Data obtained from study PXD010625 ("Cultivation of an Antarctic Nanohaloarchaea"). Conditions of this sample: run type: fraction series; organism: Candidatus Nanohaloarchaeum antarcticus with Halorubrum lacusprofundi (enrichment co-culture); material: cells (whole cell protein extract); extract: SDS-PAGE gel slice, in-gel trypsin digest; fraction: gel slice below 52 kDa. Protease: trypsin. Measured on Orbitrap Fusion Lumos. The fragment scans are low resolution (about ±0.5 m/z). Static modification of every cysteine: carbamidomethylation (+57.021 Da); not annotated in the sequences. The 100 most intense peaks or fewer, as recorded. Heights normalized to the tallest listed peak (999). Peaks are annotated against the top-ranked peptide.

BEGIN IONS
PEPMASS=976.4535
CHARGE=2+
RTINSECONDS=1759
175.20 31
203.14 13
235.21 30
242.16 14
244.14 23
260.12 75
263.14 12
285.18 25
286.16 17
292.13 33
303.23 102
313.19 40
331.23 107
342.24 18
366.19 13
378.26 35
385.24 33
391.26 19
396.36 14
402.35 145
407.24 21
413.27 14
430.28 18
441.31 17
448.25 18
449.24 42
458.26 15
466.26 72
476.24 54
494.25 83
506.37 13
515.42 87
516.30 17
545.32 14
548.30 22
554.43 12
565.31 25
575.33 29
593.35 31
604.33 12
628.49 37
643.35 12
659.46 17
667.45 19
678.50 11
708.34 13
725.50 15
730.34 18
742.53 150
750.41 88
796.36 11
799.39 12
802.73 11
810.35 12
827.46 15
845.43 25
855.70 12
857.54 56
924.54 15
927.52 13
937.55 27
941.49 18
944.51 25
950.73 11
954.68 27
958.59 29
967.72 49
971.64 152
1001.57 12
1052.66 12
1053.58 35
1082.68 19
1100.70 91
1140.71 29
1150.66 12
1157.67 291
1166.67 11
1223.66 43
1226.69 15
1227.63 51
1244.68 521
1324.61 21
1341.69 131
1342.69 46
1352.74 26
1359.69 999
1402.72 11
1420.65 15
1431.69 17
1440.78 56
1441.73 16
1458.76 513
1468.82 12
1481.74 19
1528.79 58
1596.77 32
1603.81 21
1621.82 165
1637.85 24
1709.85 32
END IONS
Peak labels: 260.12 [b(3)]; 285.18 [y(2)-H2O]; 303.23 [y(2)]; 313.19 [b(4)-H2O]; 331.23 [b(4)]; 385.24 [y(3)-NH3]; 402.35 [y(3)]; 466.26 [a(5)]; 476.24 [b(5)-H2O]; 494.25 [b(5)]; 515.42 [y(4)]; 516.30 [y(4) iso1]; 565.31 [a(6)]; 575.33 [b(6)-H2O]; 593.35 [b(6)]; 628.49 [y(5)]; 742.53 [y(6)]; 857.54 [y(7)]; 954.68 [y(8)-NH3]; 967.72 [precursor-H2O++]; 971.64 [y(8)]; 1100.70 [y(9)]; 1140.71 [y(10)-NH3]; 1157.67 [y(10)]; 1227.63 [y(11)-NH3]; 1244.68 [y(11)]; 1324.61 [b(13)]; 1341.69 [y(12)-H2O]; 1359.69 [y(12)]; 1440.78 [y(13)-H2O]; 1458.76 [y(13)]; 1603.81 [y(14)-H2O]; 1621.82 [y(14)]
Top candidate: SDGAYVDSGENDNLIVQR
Certainty: 99%
PTMs: none | Explained intensity: 76% | Observed mass: 1950.892 Da | Residues the ladder does not order: S1-G3, Q17-R18